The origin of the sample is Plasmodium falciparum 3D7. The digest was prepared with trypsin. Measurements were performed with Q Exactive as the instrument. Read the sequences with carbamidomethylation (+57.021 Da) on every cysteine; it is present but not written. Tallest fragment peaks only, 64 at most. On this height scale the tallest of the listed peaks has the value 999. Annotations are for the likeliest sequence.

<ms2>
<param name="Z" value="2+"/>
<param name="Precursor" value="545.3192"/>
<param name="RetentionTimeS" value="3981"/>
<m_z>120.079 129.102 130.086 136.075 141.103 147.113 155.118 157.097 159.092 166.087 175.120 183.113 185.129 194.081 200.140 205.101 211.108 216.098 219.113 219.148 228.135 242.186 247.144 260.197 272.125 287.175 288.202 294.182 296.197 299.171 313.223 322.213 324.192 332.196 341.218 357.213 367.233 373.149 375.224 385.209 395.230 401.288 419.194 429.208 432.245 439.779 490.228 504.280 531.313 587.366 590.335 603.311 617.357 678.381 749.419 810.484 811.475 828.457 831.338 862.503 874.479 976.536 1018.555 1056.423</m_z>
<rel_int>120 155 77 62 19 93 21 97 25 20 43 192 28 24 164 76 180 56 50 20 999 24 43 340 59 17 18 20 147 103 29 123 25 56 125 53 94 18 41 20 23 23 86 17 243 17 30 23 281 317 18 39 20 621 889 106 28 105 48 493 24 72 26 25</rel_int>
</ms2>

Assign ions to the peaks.
y1 at 147.113, y2 at 260.197, y3 at 375.224, y4 at 432.245, y5 at 531.313, y6 at 678.381, y7 at 749.419, y8 at 862.503, b2 at 228.135, b3 at 341.218, y1-H2O at 129.102, y1-NH3 at 130.086, y2-H2O at 242.186, y3-H2O at 357.213, b2-NH3 at 211.108, b3-NH3 at 324.192, b4-NH3 at 395.230, a2 at 200.140, a3 at 313.223, VG internal at 157.097, IA internal at 185.129, AF internal at 219.113, FV-CO internal at 219.148, FV internal at 247.144, VGD internal at 272.125, NIA internal at 299.171, IAF internal at 332.196, VGDL internal at 385.209, FVGD internal at 419.194, imm. F at 120.079

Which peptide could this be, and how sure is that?
LNIAFVGDLK
ID confidence: secure, 99%